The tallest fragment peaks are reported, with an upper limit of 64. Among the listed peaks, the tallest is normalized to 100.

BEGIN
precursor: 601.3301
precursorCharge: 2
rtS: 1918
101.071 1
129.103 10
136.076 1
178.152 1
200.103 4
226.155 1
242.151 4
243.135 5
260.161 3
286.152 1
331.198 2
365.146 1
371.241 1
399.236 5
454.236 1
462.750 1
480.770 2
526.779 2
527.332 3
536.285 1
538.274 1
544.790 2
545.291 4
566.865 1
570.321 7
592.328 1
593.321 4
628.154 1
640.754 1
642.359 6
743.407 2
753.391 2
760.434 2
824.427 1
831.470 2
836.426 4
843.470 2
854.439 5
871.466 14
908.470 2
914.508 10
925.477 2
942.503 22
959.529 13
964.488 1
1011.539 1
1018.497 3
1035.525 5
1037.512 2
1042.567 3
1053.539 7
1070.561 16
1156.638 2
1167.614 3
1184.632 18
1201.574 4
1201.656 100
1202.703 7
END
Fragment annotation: 260.161 -> y2, 331.198 -> y3, 286.152 -> b2, 399.236 -> b3, 527.332 -> b4, 642.359 -> b5, 743.407 -> b6, 871.466 -> b7, 942.503 -> b8, 1070.561 -> b9, 242.151 -> y2-18, 243.135 -> y2-17, 854.439 -> b7-17, 925.477 -> b8-17, 462.750 -> b8-18(2+), 1053.539 -> b9-17, 526.779 -> b9-18(2+), 371.241 -> a3, 843.470 -> a7, 914.508 -> a8, 1042.567 -> a9, 592.328 -> precursor-18(2+), 1201.656 -> precursor, 101.071 -> immonium Q
Top hit: REIKDTQAQL, 0.99
Modified residues: none
Elemental formula: C50H88N16O18
Error: -0.5 ppm
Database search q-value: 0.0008
Precursor neutral mass: 1200.646 Da

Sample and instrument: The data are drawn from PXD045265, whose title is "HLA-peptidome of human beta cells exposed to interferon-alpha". The sample derives from Homo sapiens. Recorded for this sample: strain: ECN90 beta-cell line; material: pancreatic beta cells; treatment: interferon-alpha; fraction: even HPLC fractions pool. Undigested sample; no protease applied. Measurements were performed with Q Exactive HF as the instrument.